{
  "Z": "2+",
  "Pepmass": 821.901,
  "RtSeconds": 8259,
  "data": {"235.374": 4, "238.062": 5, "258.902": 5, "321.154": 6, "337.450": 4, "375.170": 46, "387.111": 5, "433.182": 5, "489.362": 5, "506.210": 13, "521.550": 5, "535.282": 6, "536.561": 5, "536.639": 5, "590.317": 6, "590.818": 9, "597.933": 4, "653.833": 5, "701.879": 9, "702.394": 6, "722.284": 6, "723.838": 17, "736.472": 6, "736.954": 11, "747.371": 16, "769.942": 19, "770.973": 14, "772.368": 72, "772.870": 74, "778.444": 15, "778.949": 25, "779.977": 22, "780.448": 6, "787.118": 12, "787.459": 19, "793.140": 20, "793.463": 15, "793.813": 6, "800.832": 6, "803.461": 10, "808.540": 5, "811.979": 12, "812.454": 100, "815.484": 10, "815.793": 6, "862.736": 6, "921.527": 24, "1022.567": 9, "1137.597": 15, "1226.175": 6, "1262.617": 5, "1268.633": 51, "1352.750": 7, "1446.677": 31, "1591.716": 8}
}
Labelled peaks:
y3	375.170
y4	506.210
y6	722.284
y12(2+)	723.838
b13(2+)	747.371
y13(2+)	772.368
y13(2+) M+1	772.870
b8	921.527
b9	1022.567
b10	1137.597
b11	1268.633
y12	1446.677
Ranking: {"VPPEWKALTDMPQM": "99%"}
Modified residues: none | Explained intensity: 44% | Backbone bonds with an ion: 7 of 13 | From protein: Fibrinogen alpha chain (FGA, P02671) | Position in protein: 244-257 | Residues the ladder does not order: P3-L8, P12-Q13

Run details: Taxon: Homo sapiens. Recorded for this sample: material: peripheral blood mononuclear cells; clinical group: acute myeloid leukemia; extract: HLA-bound peptides (immunoprecipitation). The peptides under study were measured in the absence of a protease digestion step. Fragmentation was carried out by CID.